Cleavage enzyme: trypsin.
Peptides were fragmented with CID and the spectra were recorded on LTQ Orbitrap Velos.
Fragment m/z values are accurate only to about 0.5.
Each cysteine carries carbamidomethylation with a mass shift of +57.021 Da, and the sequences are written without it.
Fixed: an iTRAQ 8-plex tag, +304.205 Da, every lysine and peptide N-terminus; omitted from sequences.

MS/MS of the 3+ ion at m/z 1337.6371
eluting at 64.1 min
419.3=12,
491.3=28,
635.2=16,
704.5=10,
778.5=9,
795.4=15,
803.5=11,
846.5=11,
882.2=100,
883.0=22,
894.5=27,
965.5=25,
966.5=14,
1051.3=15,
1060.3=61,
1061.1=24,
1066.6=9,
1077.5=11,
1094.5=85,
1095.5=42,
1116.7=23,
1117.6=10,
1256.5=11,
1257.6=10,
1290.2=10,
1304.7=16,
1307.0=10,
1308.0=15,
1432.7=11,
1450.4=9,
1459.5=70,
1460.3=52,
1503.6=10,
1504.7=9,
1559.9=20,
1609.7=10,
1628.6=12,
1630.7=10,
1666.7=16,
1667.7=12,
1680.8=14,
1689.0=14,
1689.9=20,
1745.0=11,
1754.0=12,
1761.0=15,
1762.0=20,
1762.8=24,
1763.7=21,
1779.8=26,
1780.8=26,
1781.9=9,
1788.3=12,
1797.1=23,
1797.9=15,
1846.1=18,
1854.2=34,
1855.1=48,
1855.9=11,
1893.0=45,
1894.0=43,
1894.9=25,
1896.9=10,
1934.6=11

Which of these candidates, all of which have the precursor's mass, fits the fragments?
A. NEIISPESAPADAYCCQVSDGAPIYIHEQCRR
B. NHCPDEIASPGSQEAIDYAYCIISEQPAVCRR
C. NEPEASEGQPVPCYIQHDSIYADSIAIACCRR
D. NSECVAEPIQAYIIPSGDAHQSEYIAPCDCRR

D

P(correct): 0.90
Peaks accounted for:
419.3  b1
491.3  y3
635.2  b3
795.4  b4
882.2  y14^2+
894.5  b5
965.5  b6
966.5  b6 isotope
1060.3  y18^2+
1077.5  b7-NH3
1094.5  b7
1095.5  b7 isotope
1116.7  y19^2+
1290.2  y22^2+
1304.7  b9
1432.7  b10
1450.4  y25-H2O^2+
1459.5  y25^2+
1666.7  b12
1667.7  b12 isotope
1689.0  y29^2+
1761.0  b29^2+
1762.0  b13-H2O
1762.8  y14
1763.7  y14 isotope
1779.8  b13
1780.8  b13 isotope
1797.1  y31^2+
1893.0  b14
1894.0  b14 isotope